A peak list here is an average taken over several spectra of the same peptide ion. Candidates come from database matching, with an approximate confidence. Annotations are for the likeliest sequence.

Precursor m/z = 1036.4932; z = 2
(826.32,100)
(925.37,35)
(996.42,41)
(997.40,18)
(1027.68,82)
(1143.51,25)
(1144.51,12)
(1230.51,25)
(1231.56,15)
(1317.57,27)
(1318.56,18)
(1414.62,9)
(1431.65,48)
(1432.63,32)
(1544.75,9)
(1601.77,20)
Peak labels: y7 at 826.32; y8 at 925.37; y9 at 996.42; y9 isotope at 997.40; parent-H2O^2+ at 1027.68; y10 at 1143.51; y10 isotope at 1144.51; y11 at 1230.51; y11 isotope at 1231.56; y12 at 1317.57; y12 isotope at 1318.56; y13-NH3 at 1414.62; y13 at 1431.65; y13 isotope at 1432.63; y14 at 1544.75; y15 at 1601.77
First choice: EVNGAGINSSFAVHQDVDGR
P(correct): 0.90
Other possibilities: -
Formula: C86H134N28O32; Explained intensity: 100%; Bond coverage: 9 of 19; Order taken from the database: E1-A5, H14-R20

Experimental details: Origin (species): Zea mays. Precursors were fragmented using HCD. Low-resolution MS/MS; allow 0.5 m/z on fragment masses.